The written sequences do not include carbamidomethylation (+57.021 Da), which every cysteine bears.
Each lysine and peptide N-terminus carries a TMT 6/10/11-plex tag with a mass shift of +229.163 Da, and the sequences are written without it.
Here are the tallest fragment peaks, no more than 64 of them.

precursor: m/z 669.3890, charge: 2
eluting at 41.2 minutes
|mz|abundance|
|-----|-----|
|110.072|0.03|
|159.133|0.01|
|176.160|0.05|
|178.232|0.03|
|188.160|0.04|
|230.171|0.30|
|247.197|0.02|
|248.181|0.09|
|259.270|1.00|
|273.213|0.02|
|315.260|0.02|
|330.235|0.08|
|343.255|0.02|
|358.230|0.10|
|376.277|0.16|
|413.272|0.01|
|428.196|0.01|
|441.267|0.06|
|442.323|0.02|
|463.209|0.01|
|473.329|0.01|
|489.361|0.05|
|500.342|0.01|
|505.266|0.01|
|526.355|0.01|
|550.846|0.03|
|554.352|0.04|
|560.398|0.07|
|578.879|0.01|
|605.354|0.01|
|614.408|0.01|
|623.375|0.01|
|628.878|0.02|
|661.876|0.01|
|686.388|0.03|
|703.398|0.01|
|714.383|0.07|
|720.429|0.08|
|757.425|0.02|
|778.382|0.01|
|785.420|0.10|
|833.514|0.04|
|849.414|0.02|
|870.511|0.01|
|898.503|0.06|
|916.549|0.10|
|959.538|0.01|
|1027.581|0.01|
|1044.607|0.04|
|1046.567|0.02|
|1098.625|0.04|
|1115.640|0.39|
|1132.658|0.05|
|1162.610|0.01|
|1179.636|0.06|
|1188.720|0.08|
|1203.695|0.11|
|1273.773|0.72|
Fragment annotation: 230.171 cleaved tag; 376.277 y1; 358.230 b1; 916.549 y6-CH4SO; 785.420 b5-CH4SO; 720.429 y4; 330.235 a1; 560.398 y3; 714.383 b4-CH4SO; 898.503 b6-CH4SO; 441.267 b2-CH4SO; 489.361 y2; 833.514 y5; 554.352 b3-CH4SO; 849.414 b5; 505.266 b2; 703.398 y4-NH3; 778.382 b4
Candidate: QM[+15.9949]LCAIK
Conf.: 0.90
Not ruled out: nothing close
Mods: oxidation on M2
Precursor error: +1.6 ppm
Backbone bonds with an ion: 6 of 6
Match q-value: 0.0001
Protein's organism: Bacillus subtilis
Stretches of unproven order: none

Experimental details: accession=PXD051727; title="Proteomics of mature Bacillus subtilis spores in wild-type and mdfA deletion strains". Sample: Bacillus subtilis PY79. Sample details: strain: PY79; material: mature spores; extract: high pH reversed-phase peptide fraction; fraction: 6. Proteolytic enzyme: trypsin. Acquisition instrument: Orbitrap Fusion.